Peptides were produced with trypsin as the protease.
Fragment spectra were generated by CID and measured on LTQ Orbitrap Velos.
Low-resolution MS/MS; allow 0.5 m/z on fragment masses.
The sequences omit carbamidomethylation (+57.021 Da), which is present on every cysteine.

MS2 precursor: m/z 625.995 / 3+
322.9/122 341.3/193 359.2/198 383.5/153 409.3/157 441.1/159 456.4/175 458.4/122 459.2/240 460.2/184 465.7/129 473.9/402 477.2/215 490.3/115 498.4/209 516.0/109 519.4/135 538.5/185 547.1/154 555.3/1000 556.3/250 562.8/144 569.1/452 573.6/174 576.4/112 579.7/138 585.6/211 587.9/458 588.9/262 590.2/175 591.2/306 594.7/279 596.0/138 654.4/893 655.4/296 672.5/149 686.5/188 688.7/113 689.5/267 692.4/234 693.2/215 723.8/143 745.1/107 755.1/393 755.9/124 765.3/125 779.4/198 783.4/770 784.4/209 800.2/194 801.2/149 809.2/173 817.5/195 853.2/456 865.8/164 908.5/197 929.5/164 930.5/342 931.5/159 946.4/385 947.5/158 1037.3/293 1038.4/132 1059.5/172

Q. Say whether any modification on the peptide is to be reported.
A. No, there is none to report.

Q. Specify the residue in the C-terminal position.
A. K, lysine.

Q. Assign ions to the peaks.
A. [(498.4, "y(4)"), (555.3, "y(5)"), (654.4, "y(6)"), (783.4, "y(7)"), (930.5, "y(8)"), (465.7, "y(8)²⁺"), (1059.5, "y(9)"), (686.5, "y(12)²⁺"), (755.1, "y(13)²⁺"), (853.2, "y(15)²⁺"), (569.1, "y(15)³⁺"), (587.9, "y(16)³⁺"), (576.4, "b(6)"), (689.5, "b(7)"), (817.5, "b(8)"), (409.3, "b(8)²⁺"), (946.4, "b(9)"), (473.9, "b(9)²⁺"), (809.2, "b(15)²⁺"), (865.8, "b(16)²⁺"), (556.3, "y(5) iso1"), (655.4, "y(6) iso1"), (784.4, "y(7) iso1"), (931.5, "y(8) iso1"), (947.5, "b(9) iso1")]

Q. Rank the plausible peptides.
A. NGPVHAIQEFEVGTHLK
Probability correct: 0.99

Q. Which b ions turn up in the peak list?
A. b6, b7, b8, b9, b15 and b16.

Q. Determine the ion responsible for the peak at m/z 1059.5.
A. You are looking at y(9) at m/z 1059.5, which corresponds to the last 9 residues (EFEVGTHLK), charge 1+.